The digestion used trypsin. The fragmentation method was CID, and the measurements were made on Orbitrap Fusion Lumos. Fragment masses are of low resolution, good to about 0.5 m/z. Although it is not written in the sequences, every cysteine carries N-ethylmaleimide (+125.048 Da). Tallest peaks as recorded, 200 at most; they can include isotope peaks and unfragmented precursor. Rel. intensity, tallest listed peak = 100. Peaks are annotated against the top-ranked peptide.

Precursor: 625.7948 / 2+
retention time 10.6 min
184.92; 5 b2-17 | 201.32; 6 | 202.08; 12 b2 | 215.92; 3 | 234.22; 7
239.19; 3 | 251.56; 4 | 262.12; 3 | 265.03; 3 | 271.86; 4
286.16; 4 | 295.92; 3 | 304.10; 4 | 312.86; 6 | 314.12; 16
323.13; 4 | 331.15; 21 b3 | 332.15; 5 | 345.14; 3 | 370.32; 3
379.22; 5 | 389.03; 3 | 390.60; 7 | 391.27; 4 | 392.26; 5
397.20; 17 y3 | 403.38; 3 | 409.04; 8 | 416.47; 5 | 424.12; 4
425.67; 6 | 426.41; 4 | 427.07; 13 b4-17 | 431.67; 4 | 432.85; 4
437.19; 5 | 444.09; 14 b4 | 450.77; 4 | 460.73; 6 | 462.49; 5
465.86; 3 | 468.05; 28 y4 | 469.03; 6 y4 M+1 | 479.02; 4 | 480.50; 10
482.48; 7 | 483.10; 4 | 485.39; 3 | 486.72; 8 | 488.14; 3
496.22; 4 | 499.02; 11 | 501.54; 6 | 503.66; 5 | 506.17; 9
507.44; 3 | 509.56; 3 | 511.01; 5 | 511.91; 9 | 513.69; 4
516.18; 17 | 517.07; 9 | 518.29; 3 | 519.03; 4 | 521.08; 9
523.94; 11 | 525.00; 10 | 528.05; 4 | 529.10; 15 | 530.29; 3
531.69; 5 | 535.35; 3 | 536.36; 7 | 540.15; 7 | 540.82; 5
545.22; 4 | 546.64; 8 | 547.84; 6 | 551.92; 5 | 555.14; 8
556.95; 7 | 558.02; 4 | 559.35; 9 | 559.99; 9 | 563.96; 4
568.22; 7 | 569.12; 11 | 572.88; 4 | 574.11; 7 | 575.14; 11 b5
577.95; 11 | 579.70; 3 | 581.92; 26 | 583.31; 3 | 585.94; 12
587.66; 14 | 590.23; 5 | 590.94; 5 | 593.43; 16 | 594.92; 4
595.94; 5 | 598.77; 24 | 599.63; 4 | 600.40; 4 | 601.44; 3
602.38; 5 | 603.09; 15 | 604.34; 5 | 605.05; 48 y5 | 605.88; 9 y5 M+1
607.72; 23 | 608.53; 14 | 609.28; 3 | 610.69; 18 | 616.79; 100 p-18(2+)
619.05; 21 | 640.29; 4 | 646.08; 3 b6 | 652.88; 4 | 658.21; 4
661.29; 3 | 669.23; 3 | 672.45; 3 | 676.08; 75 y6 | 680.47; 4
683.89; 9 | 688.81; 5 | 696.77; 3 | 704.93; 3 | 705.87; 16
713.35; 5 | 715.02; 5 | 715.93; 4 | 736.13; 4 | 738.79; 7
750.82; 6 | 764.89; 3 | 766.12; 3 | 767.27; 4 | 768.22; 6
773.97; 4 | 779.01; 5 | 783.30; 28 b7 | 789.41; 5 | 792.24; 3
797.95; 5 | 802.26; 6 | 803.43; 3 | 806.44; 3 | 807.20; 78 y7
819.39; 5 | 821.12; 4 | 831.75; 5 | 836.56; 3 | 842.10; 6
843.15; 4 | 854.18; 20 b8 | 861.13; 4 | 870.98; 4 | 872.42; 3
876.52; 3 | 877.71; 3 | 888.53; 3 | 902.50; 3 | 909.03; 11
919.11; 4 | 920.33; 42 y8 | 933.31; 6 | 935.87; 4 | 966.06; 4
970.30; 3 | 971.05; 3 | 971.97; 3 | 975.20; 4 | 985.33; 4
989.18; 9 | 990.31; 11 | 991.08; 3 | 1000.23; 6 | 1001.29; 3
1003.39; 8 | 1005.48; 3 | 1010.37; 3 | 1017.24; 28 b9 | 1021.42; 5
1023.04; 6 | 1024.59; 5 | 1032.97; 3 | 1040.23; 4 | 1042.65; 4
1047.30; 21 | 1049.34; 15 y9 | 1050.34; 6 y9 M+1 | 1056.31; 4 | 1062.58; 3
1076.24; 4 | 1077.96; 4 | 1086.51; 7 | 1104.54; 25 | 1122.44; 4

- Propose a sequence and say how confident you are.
  SNELMAHAYSK
Chance of being right: 0.99

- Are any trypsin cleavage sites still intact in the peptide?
  None.

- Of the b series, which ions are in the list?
  b2, b3, b4, b5, b6, b7, b8 and b9.

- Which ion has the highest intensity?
  The ion p-18(2+) accounts for m/z 616.79: the whole peptide after loss of water.